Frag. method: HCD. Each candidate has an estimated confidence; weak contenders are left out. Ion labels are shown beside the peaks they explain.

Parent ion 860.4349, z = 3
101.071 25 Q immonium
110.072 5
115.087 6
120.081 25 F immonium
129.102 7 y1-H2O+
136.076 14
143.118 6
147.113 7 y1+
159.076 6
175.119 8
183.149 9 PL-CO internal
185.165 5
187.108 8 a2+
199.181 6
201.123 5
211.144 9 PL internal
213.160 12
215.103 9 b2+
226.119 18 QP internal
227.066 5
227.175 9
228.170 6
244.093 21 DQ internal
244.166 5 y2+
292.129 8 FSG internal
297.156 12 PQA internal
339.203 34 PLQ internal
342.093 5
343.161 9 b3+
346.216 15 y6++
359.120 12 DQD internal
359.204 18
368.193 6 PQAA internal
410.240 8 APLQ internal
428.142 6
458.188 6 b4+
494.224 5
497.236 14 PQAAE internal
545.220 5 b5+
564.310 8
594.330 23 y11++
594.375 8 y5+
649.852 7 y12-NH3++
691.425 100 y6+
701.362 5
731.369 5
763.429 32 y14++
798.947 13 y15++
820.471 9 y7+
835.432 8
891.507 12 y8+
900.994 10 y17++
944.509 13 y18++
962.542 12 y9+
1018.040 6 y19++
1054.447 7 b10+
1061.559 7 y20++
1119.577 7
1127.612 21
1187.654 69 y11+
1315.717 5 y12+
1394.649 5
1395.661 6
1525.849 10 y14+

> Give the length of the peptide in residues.
The peptide has 24 residues.

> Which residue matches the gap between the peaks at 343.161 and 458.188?
The gap is 115.027, which matches aspartate (D), residue mass 115.027.

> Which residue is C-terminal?
That is lysine (K).

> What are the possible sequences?
#1 VDQDSFSGFAPLQPQAAEPPPRPK (high, 99%)

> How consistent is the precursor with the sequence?
The calculated m/z equals 860.4345; accordingly, the error equals +0.5 ppm.

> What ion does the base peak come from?
It is y6+ at m/z 691.425: the last 6 residues (PPPRPK), charge 1+.

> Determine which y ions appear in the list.
y1, y2, y5, y6, y7, y8, y9, y11, y12, y14, y15, y17, y18, y19 and y20.

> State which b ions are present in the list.
b2, b3, b4, b5 and b10.